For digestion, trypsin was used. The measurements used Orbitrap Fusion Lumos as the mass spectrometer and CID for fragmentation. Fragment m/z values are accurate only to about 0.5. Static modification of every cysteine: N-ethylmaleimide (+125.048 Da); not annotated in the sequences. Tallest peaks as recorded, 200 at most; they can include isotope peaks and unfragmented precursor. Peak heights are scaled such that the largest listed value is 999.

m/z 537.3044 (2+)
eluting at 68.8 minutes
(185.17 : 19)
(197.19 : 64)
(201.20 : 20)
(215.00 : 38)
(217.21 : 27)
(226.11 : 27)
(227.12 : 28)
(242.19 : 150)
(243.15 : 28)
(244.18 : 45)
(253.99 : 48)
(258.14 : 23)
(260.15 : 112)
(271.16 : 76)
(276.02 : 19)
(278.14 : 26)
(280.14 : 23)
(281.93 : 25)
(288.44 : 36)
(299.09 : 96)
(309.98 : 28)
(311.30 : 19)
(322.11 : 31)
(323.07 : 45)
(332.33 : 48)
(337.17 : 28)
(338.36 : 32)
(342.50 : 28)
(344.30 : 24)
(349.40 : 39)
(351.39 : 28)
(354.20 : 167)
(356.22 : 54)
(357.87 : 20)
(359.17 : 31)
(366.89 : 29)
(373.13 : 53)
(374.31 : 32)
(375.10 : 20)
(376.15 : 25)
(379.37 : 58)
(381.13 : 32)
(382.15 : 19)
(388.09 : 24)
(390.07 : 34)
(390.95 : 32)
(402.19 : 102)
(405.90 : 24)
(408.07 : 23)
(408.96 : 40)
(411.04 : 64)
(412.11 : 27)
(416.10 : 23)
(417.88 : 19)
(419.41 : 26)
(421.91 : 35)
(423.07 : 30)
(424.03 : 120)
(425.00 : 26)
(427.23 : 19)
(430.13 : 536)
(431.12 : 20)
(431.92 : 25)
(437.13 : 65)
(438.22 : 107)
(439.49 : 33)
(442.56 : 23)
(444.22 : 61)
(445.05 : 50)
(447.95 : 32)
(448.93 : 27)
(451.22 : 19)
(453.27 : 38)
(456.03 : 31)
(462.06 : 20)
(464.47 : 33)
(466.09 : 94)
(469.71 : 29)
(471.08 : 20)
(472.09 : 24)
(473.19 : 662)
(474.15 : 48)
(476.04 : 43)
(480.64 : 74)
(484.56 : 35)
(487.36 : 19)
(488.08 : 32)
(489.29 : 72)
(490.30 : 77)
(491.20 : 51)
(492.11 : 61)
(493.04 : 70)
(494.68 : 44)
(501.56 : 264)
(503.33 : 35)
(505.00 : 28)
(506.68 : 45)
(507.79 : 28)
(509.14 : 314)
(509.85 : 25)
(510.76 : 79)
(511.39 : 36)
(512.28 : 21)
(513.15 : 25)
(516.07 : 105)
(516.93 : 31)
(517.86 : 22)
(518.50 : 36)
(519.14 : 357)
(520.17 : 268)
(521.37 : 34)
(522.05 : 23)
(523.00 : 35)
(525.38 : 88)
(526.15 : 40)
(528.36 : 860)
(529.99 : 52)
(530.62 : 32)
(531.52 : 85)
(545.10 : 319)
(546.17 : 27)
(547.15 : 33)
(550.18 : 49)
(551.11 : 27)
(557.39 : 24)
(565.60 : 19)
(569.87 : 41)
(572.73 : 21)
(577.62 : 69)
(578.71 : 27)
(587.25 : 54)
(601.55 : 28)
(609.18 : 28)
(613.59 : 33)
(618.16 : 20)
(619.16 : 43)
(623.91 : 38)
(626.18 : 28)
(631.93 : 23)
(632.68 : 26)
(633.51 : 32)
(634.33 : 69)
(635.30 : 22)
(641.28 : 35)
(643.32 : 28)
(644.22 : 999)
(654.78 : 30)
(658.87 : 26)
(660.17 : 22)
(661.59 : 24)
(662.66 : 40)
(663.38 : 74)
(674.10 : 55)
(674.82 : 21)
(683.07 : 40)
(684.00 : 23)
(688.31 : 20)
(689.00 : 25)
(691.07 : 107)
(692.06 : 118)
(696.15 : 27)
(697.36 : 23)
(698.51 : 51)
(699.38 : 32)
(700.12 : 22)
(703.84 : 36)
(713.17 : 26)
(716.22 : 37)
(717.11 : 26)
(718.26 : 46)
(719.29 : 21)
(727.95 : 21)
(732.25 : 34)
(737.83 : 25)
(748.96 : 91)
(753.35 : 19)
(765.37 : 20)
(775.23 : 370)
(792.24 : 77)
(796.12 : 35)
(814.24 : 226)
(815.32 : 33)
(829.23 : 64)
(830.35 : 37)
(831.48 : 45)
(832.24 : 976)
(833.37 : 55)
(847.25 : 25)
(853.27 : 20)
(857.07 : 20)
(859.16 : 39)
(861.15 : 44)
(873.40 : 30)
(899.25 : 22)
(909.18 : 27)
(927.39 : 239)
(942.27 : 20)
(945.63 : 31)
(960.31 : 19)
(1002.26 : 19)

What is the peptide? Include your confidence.
AGIGMVDGILK (firm)

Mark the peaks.
260.15,y(2)
373.13,y(3)
430.13,y(4)
545.10,y(5)
644.22,y(6)
775.23,y(7)
832.24,y(8)
473.19,y(9) 2+
501.56,y(10) 2+
299.09,b(4)
814.24,b(9)
927.39,b(10)
242.19,b(3) or y(2)-H2O
528.36,prec-H2O 2+
431.12,y(4) isotope
546.17,y(5) isotope
833.37,y(8) isotope

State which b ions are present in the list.
b4, b9 and b10.

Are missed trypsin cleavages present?
Missed sites: 0.